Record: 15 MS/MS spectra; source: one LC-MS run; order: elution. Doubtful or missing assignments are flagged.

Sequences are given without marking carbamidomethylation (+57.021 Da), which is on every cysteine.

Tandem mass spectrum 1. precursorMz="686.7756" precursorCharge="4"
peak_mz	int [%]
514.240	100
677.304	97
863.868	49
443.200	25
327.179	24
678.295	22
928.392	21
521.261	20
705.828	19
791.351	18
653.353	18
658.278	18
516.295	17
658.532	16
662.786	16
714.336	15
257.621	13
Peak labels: b6++ = 257.621, y6++ = 327.179, b5+ = 443.200, b6+ = 514.240, y5+ = 516.295, y10++ = 521.261, y6+ = 653.353, b7+ = 677.304, y13-NH3++ = 705.828, y13++ = 714.336, b8+ = 791.351, y16-H3PO4++ = 863.868, y17-H3PO4++ = 928.392
Candidate peptides:
#1 GRGGDAYNEDS[Phospho]DEEQHGGHHGQGVR: probable

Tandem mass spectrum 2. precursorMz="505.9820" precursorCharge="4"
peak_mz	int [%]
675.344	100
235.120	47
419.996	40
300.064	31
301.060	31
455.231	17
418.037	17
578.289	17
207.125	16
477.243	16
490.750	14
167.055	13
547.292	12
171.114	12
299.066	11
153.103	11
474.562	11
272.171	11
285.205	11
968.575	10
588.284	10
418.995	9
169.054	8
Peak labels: b2+ = 285.205, y8++ = 455.231, y4+ = 477.243, y9++ = 490.750, y10++ = 547.292, y5+ = 578.289, y6+ = 675.344
Candidate peptides:
#1 RKS[Phospho]SDNCLAPHPTTNSR: possible
#2 RKSS[Phospho]DNCLAPHPTTNSR: possible

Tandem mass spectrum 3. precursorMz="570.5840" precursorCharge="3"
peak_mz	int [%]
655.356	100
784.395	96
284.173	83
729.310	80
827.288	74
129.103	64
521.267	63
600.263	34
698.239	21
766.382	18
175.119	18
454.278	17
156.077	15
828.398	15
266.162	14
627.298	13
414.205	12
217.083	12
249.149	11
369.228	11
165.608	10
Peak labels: y1-H2O+ = 129.103, internal DT = 217.083, y2-H2O+ = 266.162, y2+ = 284.173, y4+ = 454.278, b6-H3PO4+ = 600.263, y6+ = 655.356, b6+ = 698.239, b7-H3PO4+ = 729.310, y7-H2O+ = 766.382, y7+ = 784.395, b7+ = 827.288
Candidate peptides:
#1 KS[Phospho]ADTDEVESNAVHK: likely
#2 KSADT[Phospho]DEVESNAVHK: unlikely

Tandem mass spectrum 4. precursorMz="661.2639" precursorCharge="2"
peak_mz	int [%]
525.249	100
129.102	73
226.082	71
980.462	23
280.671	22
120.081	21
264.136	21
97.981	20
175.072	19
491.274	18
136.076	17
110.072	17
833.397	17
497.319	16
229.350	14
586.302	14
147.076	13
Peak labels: imm. H = 110.072, imm. F = 120.081, y1-H2O+ = 129.102, a2+ = 147.076, b2+ = 175.072, y9-H3PO4++ = 525.249, y7+ = 833.397, y8+ = 980.462
Candidate peptides:
#1 SSS[Phospho]FSSFNHNK: likely
#2 S[Phospho]SSFSSFNHNK: unlikely

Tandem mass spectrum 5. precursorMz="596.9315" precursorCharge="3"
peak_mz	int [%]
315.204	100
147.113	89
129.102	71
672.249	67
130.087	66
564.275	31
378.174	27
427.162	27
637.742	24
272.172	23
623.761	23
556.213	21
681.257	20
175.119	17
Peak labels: y1-H2O+ = 129.102, y1-NH3+ = 130.087, y1+ = 147.113, y3+ = 315.204, b6-H3PO4++ = 378.174, b6++ = 427.162, b8++ = 556.213, precursor-H3PO4+++ = 564.275, b9++ = 637.742, b10-H2O++ = 672.249, b10++ = 681.257
Candidate peptides:
#1 RERS[Phospho]EDEEYSLPAK: probable

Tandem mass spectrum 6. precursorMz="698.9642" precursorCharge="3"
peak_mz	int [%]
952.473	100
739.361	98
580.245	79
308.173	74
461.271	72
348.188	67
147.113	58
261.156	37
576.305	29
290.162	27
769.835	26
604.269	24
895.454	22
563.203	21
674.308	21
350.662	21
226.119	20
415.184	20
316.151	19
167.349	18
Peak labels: y1+ = 147.113, y2+ = 261.156, b3-H2O+ = 290.162, b3+ = 308.173, b6++ = 316.151, y3+ = 348.188, b7-H3PO4++ = 350.662, b8-H3PO4++ = 415.184, y4+ = 461.271, b10-H2O++ = 563.203, y5+ = 576.305, b12-H3PO4++ = 580.245, y6+ = 739.361, y8+ = 895.454, y9+ = 952.473
Candidate peptides:
#1 GIHGEHS[Phospho]ESEGGVYDISNK: probable

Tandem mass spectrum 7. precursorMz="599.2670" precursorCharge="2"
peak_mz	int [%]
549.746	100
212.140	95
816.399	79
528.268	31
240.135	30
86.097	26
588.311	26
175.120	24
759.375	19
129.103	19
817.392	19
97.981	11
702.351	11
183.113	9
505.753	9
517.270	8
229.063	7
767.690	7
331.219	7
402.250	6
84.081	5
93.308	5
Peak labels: imm. L/I = 86.097, y1+ = 175.120, y3+ = 402.250, y4+ = 517.270, y5+ = 588.311, y6+ = 702.351, y7+ = 759.375, y8+ = 816.399
Candidate peptides:
#1 TS[Phospho]LGGNADNLR: possible
#2 T[Phospho]SLGGNADNLR: possible

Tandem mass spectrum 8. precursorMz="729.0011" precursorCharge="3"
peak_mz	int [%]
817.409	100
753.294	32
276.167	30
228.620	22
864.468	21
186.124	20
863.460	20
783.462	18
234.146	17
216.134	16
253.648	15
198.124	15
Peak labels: b2-H3PO4+ = 198.124, y2+ = 276.167, b8+ = 753.294, y7+ = 817.409
Candidate peptides:
#1 KS[Phospho]TGGGANPFGDAKPVDTETR: possible
#2 KST[Phospho]GGGANPFGDAKPVDTETR: unlikely

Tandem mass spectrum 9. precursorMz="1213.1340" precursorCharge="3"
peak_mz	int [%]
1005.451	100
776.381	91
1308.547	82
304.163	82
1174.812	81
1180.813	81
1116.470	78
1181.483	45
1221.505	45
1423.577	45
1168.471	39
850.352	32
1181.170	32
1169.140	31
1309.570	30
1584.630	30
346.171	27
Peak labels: y2+ = 304.163, y6+ = 776.381, y8+ = 1005.451, y10+ = 1221.505, y11+ = 1308.547, y12+ = 1423.577
Candidate peptides:
#1 S[Phospho]SAGAGGGGGCVADRGEHDSSFDDSTDNDLTEEER: unlikely
#2 SS[Phospho]AGAGGGGGCVADRGEHDSSFDDSTDNDLTEEER: unlikely
#3 SSAGAGGGGGCVADRGEHDS[Phospho]SFDDSTDNDLTEEER: unlikely
#4 SSAGAGGGGGCVADRGEHDSS[Phospho]FDDSTDNDLTEEER: unlikely

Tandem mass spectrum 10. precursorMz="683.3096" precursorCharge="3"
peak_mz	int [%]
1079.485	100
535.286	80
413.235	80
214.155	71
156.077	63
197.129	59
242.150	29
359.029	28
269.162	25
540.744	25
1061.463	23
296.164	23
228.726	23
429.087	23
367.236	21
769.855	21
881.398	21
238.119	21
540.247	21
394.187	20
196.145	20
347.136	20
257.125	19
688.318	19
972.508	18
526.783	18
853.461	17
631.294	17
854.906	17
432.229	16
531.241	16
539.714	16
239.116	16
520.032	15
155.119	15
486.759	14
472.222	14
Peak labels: y1+ = 156.077, a2+ = 214.155, y2-H2O+ = 239.116, b2+ = 242.150, y2+ = 257.125, b3-NH3+ = 296.164, y3+ = 394.187, y9-H2O++ = 531.241, y9++ = 540.247, y9++ isotope = 540.744, y11-H3PO4++ = 631.294, y12-H3PO4++ = 688.318, y13-H3PO4++ = 769.855, y15-H3PO4++ = 854.906, y7+ = 881.398, y9-H2O+ = 1061.463, y9+ = 1079.485
Candidate peptides:
#1 QLAVYNS[Phospho]LPTDDEKHTH: confident

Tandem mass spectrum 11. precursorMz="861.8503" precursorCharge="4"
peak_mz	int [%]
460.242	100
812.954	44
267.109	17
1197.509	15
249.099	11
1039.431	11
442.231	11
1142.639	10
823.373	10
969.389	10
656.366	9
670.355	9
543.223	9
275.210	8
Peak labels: b2-H2O+ = 249.099, b2+ = 267.109, y4-H2O+ = 442.231, y4+ = 460.242, b4+ = 543.223, y6+ = 656.366, y7+ = 823.373, b16-H2O++ = 969.389, y9+ = 1039.431, y11+ = 1197.509
Candidate peptides:
#1 EHFEPEDDHS[Phospho]PVVQTQEYSASES[Phospho]PVPSEK: likely
#2 EHFEPEDDHSPVVQT[Phospho]QEYSASES[Phospho]PVPSEK: unlikely
#3 EHFEPEDDHS[Phospho]PVVQTQEYSAS[Phospho]ESPVPSEK: unlikely

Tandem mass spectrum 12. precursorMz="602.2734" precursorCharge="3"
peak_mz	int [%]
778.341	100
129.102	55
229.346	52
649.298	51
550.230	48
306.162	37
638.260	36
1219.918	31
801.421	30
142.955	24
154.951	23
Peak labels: y2+ = 306.162, y4+ = 550.230, y5+ = 649.298, y6+ = 778.341
Candidate peptides:
#1 RTS[Phospho]NVFNKEVDEMR: possible
#2 RT[Phospho]SNVFNKEVDEMR: unlikely

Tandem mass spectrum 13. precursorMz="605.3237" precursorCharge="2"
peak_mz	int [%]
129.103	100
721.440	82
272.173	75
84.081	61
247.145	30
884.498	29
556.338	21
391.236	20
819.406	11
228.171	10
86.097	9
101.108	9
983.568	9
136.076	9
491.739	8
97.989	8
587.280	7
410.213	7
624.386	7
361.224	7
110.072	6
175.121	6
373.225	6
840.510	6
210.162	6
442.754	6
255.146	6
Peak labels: imm. K-NH3 = 84.081, imm. L/I = 86.097, a1+ = 101.108, imm. Y = 136.076, y1+ = 175.121, b2-H2O+ = 210.162, b2+ = 228.171, y2-NH3+ = 255.146, y2+ = 272.173, y7-H3PO4++ = 361.224, b3-H2O+ = 373.225, b3+ = 391.236, y7++ = 410.213, y8-H3PO4++ = 442.754, y8++ = 491.739, precursor-H3PO4++ = 556.338, y6-H3PO4+ = 624.386, y7-H3PO4+ = 721.440, y7+ = 819.406, b8-H3PO4+ = 840.510, y8-H3PO4+ = 884.498, y9-H3PO4+ = 983.568
Candidate peptides:
#1 KVYPGLLS[Phospho]PR: confident

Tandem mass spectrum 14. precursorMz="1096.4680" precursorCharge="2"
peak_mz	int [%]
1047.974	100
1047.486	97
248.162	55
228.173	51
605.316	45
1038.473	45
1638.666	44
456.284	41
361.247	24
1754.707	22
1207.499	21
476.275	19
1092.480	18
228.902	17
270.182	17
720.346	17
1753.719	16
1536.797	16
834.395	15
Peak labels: b2+ = 228.173, y2+ = 248.162, y3+ = 361.247, b4+ = 456.284, y4+ = 476.275, y5+ = 605.316, y6+ = 720.346, y7+ = 834.395, precursor-H3PO4++ = 1047.486, y9+ = 1092.480, y10+ = 1207.499, y15-H3PO4+ = 1753.719
Candidate peptides:
#1 VKLDFS[Phospho]SQDEENDEDLTK: likely
#2 VKLDFSS[Phospho]QDEENDEDLTK: unlikely

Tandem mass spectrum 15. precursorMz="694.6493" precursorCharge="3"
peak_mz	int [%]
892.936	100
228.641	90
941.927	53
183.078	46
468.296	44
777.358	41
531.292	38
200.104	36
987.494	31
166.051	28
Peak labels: b2-NH3+ = 183.078, b2+ = 200.104, y4+ = 531.292, y6+ = 777.358, y15-H3PO4++ = 892.936, y15++ = 941.927, y8+ = 987.494
Candidate peptides:
#1 AQSDEQLRS[Phospho]PLMDELNR: likely
#2 AQS[Phospho]DEQLRSPLMDELNR: unlikely

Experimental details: The sample analysed here came from Caenorhabditis elegans. Recorded for this sample: material: whole animals, neuronal proteins labelled by TurboID; genotype: pan-neuronal pkc-1(A160E) gain of function; pan-neuronal TurboID; time: young adult; extract: streptavidin-enriched proteins, phosphopeptides. Proteins were subjected to digestion with trypsin. Peptides were fragmented with HCD and the spectra were recorded on Q Exactive HF.